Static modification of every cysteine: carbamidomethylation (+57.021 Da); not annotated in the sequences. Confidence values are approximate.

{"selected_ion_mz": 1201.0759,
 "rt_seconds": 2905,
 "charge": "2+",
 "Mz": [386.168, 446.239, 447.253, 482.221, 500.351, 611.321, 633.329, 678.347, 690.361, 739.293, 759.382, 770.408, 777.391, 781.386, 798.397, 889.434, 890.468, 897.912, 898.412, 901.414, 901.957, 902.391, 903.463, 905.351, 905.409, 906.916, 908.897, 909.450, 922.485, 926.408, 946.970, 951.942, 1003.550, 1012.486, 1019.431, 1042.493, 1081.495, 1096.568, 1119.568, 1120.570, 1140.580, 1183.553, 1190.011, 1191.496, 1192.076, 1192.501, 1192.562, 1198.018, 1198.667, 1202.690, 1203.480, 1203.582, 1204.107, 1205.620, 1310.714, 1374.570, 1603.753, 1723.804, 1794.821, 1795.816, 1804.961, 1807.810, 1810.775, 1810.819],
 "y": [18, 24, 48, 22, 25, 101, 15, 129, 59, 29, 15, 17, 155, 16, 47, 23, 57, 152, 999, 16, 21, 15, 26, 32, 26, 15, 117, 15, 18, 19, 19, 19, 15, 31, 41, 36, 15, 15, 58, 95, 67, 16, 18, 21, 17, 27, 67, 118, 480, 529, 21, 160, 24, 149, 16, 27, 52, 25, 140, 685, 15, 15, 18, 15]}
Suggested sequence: QEQLGLEPEQEAELEPSSLM[Oxidation]K - 90%
Calculated mass: 2400.1366 Da; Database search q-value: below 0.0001; Observed mass: 2400.137 Da
Peak labels: b3 386.168; b4-NH3 482.221; y6 678.347; a7 770.408; b7-NH3 781.386; b7 798.397; y8-NH3 903.463; y17(2+) 951.942; y10 1120.570; p-H2O(2+) 1192.076; p-NH3(2+) 1192.562; y14 1603.753; b15 1723.804

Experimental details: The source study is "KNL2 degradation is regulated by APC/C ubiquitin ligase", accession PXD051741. Organism: Arabidopsis thaliana. Experimental condition: extract: IgG bead affinity purification, in-gel tryptic digest. Proteolysis was carried out with trypsin. The measurements were made on maXis.